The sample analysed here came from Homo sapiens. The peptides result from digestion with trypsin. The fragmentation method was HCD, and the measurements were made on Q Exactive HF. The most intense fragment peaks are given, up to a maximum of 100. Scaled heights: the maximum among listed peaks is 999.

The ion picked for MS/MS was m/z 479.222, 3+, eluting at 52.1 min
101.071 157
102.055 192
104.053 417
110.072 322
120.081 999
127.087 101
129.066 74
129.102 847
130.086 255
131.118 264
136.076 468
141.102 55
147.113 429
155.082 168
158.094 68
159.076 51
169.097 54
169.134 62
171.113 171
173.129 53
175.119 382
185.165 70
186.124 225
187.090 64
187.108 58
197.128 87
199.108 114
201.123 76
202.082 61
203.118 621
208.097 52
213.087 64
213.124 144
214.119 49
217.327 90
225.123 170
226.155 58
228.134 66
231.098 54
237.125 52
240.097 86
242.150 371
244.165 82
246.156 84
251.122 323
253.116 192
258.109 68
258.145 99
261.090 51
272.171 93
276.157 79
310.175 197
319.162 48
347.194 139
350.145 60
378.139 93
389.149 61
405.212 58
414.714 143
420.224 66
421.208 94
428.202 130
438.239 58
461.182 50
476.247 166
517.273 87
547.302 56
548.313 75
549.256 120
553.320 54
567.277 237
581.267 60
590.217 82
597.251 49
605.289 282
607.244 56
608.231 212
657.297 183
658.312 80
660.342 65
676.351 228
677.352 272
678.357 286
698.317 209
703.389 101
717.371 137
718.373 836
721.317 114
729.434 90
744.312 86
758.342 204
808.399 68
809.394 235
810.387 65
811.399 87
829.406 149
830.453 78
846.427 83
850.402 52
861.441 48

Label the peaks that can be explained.
147.113 [y1 +K], 310.175 [y2 +Y], 438.239 [y3 +Q], 567.277 [y4 +E], 698.317 [y5 +M], 811.399 [y6 +L], 258.109 [b2 +QE], 129.102 [y1-H2O], 130.086 [y1-NH3], 420.224 [y3-H2O], 421.208 [y3-NH3], 581.267 [y9-NH3^2], 240.097 [b2-H2O], 378.139 [b3-NH3], 607.244 [b5-H2O], 608.231 [b5-NH3], 721.317 [b6-NH3], 101.071 [a1], 389.149 [MEQ internal], 102.055 [immonium E], 104.053 [immonium M], 110.072 [immonium H], 136.076 [immonium Y]

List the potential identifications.
QEHTELMEQYK
Confidence: 0.99